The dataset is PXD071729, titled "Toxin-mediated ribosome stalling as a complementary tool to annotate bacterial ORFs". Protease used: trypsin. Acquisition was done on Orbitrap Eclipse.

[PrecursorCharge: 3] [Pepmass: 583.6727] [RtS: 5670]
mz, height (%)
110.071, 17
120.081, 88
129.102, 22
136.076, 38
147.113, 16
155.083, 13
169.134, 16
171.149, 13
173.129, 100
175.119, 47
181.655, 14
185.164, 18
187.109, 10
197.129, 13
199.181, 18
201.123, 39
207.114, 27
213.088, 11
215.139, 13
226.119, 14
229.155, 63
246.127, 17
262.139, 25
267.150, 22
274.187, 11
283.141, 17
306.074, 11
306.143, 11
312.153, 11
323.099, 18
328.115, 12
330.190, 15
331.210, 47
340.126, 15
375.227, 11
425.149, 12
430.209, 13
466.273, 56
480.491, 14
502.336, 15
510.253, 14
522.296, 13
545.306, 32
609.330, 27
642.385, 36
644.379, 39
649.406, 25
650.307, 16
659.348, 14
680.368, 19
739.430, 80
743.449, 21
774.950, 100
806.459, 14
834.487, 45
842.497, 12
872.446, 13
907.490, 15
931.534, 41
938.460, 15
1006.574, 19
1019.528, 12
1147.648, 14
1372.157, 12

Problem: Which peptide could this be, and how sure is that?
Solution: TVAPGREPVVVVVDGVR
Confidence: 99%
Could also be: none

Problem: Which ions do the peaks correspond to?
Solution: a2 = 173.129, y1 = 175.119, b2 = 201.123, APG internal = 226.119, y2 = 274.187, y3 = 331.210, y5 = 545.306, y6 = 644.379, y14(2+) = 739.430, y7 = 743.449, y15(2+) = 774.950, b9 = 907.490, b10 = 1006.574

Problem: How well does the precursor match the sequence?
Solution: The calculated m/z equals 583.6721; accordingly, the error equals +1.0 ppm.